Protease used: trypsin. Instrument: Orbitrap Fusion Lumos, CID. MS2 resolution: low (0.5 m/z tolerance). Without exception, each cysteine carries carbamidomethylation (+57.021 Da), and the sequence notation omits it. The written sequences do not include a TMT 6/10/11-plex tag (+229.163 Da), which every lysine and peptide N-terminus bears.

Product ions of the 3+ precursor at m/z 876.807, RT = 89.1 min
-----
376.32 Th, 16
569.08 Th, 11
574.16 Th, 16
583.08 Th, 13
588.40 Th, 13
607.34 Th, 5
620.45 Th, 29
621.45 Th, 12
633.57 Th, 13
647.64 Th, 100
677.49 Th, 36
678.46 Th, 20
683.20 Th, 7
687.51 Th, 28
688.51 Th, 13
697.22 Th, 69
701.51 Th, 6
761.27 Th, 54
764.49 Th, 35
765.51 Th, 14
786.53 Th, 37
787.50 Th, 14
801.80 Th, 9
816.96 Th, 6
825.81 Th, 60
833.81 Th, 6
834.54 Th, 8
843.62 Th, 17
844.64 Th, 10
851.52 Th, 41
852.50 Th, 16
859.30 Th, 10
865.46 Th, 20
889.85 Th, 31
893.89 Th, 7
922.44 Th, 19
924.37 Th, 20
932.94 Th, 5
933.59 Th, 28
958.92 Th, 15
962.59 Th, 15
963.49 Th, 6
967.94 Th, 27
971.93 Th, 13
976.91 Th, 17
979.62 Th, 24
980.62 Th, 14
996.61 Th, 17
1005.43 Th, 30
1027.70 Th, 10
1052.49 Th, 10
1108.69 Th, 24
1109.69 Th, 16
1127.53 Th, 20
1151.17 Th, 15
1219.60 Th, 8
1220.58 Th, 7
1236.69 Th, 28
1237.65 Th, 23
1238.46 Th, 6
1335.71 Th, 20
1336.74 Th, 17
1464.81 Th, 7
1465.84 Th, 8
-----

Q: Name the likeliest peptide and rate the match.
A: VTSAVVGPSHEVQEQSSGPFK, probability 0.99

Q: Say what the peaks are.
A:
y1	376.32
y3	620.45
y4	677.49
y5	764.49
y6	851.52
y7	979.62
y8	1108.69
y9	1236.69
y10	1335.71
y11	1464.81
y12^2	801.80
y14^2	893.89
y16^2	971.93
b4	588.40
b5	687.51
b6	786.53
b7	843.62
b9	1027.70
b10^2	583.08
b11^2	647.64
b12^2	697.22
b13^2	761.27
b14^2	825.81
b15^2	889.85
b16^2	932.94
b17^2	976.91
b18^2	1005.43
b20^2	1127.53
y6-17	834.54
y7-17 or y16-18^2	962.59
y3 M+1	621.45
y4 M+1	678.46
b5 M+1	688.51
y5 M+1	765.51
b6 M+1	787.50
b7 M+1	844.64
y6 M+1	852.50
y7 M+1	980.62
y8 M+1	1109.69
y9 M+1	1237.65
y10 M+1	1336.74

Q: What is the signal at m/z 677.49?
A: Peak at m/z 677.49, assigned y4: the last 4 residues (GPFK), charge 1+.

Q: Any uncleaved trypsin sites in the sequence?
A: No missed cleavages.

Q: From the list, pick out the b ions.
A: b4, b5, b6, b7, b9, b10, b11, b12, b13, b14, b15, b16, b17, b18 and b20.